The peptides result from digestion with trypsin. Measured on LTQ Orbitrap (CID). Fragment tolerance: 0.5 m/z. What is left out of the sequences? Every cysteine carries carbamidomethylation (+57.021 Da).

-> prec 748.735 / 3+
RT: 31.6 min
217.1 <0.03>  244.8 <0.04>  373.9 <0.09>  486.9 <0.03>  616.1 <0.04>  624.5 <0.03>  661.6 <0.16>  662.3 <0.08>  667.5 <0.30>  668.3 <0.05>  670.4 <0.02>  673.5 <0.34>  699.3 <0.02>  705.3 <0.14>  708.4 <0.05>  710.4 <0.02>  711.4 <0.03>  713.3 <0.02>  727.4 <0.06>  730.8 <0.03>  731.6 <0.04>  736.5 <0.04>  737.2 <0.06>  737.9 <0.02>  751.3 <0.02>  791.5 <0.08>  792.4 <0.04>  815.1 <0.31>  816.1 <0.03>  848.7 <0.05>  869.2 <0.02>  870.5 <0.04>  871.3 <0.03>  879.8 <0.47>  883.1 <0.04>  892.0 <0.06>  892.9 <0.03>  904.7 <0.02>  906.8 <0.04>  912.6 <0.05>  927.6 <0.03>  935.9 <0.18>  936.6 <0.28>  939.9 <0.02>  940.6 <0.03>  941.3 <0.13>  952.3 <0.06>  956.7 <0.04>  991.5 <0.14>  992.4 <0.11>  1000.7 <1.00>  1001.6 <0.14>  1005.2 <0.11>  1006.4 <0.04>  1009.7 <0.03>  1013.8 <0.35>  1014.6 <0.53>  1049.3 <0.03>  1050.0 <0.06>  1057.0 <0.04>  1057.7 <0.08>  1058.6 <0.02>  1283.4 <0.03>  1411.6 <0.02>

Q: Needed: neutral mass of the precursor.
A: Evaluating 3 × (m/z − 1.00728) gives 2243.183 Da.

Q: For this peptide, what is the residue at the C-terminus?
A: It is lysine (K).

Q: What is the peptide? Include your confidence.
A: {"MIEIEKPRIETIEISEDAK": "99%"}

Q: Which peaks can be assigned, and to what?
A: 1000.7: y17²⁺; 879.8: y15²⁺; 1013.8: b17²⁺; 815.1: y14²⁺; 667.5: y17³⁺; 935.9: y16²⁺; 705.3: y18³⁺; 991.5: y17-H2O²⁺; 1005.2: y9 or b17-H2O²⁺; 373.9: b3; 791.5: y7 or b13²⁺; 892.0: b15²⁺; 1057.0: y18²⁺; 244.8: b2; 616.1: b5; 217.1: a2

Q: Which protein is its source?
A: DNA-directed RNA polymerase subunit alpha (rpoA, A0A2T5IP77), residues 1 to 19.

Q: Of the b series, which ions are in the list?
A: b2, b3, b5, b15 and b17.

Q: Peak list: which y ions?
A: y14, y15, y16, y17 and y18.

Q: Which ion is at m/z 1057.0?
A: Assignment for m/z 1057.0: y18²⁺, i.e. the last 18 residues (IEIEKPRIETIEISEDAK), charge 2+.